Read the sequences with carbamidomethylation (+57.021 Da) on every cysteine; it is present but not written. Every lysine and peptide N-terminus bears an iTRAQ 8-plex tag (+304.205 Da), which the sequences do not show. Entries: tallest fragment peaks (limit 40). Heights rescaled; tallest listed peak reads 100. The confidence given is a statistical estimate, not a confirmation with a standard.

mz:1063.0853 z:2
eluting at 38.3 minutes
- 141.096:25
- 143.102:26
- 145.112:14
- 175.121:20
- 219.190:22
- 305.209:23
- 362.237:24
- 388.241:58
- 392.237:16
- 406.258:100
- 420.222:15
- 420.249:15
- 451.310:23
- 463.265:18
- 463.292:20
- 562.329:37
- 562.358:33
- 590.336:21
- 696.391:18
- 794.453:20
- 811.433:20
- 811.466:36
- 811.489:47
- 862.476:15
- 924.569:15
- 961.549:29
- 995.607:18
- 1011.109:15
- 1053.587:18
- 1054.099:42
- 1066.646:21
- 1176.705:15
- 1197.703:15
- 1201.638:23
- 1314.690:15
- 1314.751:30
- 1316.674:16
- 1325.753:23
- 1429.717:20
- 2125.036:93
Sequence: TPSPIQMAAIPLGLQQR, 0.90
Chemical formula: C87[13C]7H161N26[15N]O26S
Calculated mass: 2124.2032 Da
Error: -22.2 ppm
Explained intensity: 36%
Bond coverage: 8 of 16
Annotated peaks:
175.121: y1
406.258: b1
562.358: a3
794.453: y7-NH3
811.489: y7
924.569: y8
995.607: y9
1054.099: precursor-H2O 2+
1066.646: y10
1197.703: y11
1314.751: b10
1325.753: y12

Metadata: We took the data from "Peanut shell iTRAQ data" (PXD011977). Sample source (organism): Arachis hypogaea. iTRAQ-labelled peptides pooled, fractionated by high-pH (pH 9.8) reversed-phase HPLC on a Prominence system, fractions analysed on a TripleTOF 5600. Sample details: run type: fraction series; material: shell; extract: high-pH reversed-phase peptide fraction; itraq channels: mixed treatment conditions. The digest was prepared with trypsin. Acquisition instrument: TripleTOF 5600.